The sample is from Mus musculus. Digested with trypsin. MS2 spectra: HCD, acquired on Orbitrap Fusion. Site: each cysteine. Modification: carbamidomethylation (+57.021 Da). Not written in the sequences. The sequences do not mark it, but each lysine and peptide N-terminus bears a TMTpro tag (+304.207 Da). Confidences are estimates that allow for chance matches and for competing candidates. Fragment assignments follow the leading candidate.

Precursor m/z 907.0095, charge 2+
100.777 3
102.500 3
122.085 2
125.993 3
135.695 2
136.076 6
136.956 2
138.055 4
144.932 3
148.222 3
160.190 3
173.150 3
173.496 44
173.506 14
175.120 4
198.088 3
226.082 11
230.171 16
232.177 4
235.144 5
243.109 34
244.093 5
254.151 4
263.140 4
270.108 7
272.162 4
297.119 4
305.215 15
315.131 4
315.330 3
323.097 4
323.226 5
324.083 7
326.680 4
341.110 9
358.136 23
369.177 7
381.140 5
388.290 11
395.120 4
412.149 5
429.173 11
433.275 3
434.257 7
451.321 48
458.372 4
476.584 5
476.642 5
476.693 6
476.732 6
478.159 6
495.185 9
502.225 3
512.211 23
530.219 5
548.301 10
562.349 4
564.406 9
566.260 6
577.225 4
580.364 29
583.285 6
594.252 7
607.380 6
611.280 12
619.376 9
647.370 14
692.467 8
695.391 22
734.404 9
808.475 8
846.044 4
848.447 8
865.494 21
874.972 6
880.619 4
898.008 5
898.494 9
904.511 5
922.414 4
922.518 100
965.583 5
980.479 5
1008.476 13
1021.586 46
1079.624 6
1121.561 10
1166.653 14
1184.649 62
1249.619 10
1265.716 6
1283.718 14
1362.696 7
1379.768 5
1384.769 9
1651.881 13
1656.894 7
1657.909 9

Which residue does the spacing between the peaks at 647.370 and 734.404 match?
Observed 87.034, residue mass 87.032, matched to serine (S).

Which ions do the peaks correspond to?
y1 +K = 451.32; y2 +L = 564.41; y3 +Q = 692.47; y5 +CI = 965.58; y6 +N = 1079.62; y7 +S = 1166.65; y8 +V = 1265.72; y9 +N = 1379.77; b1 +E = 434.26; b2 +N = 548.30; b3 +V = 647.37; b4 +S = 734.40; b5 +N = 848.45; b6 +C = 1008.48; b7 +I = 1121.56; b8 +Q = 1249.62; b9 +L = 1362.70; a3 = 619.38; a6 = 980.48; precursor-H2O 2+ = 898.01; precursor-NH3 2+ = 898.49; tag ion = 305.22

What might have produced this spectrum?
ENVSNCIQLK
Certainty: 99%

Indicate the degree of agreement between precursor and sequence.
The deviation from the calculated m/z of 907.0103 is -0.9 ppm.

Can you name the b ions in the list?
b1, b2, b3, b4, b5, b6, b7, b8 and b9.

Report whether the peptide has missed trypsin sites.
Missed cleavages: none.